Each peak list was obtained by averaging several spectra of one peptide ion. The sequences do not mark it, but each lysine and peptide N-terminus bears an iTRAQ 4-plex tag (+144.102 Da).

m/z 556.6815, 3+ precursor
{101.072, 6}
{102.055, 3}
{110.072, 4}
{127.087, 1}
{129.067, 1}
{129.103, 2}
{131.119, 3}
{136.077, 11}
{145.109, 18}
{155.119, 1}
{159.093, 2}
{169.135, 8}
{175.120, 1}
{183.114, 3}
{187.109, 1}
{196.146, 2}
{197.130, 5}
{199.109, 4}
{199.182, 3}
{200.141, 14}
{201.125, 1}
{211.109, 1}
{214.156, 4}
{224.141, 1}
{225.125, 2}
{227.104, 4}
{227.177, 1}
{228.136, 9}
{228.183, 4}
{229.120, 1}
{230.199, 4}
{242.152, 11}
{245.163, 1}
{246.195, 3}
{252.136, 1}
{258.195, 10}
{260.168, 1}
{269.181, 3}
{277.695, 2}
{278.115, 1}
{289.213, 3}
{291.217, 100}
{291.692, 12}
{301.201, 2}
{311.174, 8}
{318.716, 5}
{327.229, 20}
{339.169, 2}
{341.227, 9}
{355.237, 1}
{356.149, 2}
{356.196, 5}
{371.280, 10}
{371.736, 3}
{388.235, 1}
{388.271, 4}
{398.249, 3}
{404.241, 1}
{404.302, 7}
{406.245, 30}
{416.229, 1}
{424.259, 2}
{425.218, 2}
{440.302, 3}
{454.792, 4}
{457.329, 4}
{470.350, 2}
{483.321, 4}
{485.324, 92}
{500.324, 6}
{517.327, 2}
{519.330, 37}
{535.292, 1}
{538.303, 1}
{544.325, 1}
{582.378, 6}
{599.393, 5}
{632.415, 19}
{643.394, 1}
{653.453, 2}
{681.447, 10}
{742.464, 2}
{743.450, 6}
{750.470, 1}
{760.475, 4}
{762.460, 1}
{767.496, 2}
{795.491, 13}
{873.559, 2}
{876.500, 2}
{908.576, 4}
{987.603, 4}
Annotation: 291.217 = y1, 406.245 = y2, 519.330 = y3, 260.168 = y3^2, 632.415 = y4, 760.475 = y5, 873.559 = y6, 987.603 = y7, 258.195 = b1, 371.280 = b2, 485.324 = b3, 582.378 = b4, 681.447 = b5, 795.491 = b6, 908.576 = b7, 388.235 = y2-H2O, 742.464 = y5-H2O, 743.450 = y5-NH3, 371.736 = y5-H2O^2, 230.199 = a1, 457.329 = a3, 653.453 = a5, 767.496 = a6, 169.135 = internal PV-CO, 197.130 = internal PV, 199.182 = internal IL-CO, 200.141 = internal IN-CO, 201.125 = internal LD-CO, 214.156 = internal LQ-CO, 227.177 = internal IL, 228.136 = internal IN, 229.120 = internal LD, 242.152 = internal LQ, 311.174 = internal NPV, 355.237 = internal LQI, 356.196 = internal NLQ, 424.259 = internal INPV, 425.218 = internal NPVN, 101.072 = immonium Q, 145.109 = cleaved tag
Plausible peptides:
* IINPVNLQILDK	confident, 99%
Cleavages seen: 11 of 11

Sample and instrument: The sample was taken from Plasmodium falciparum. Fragmented by HCD.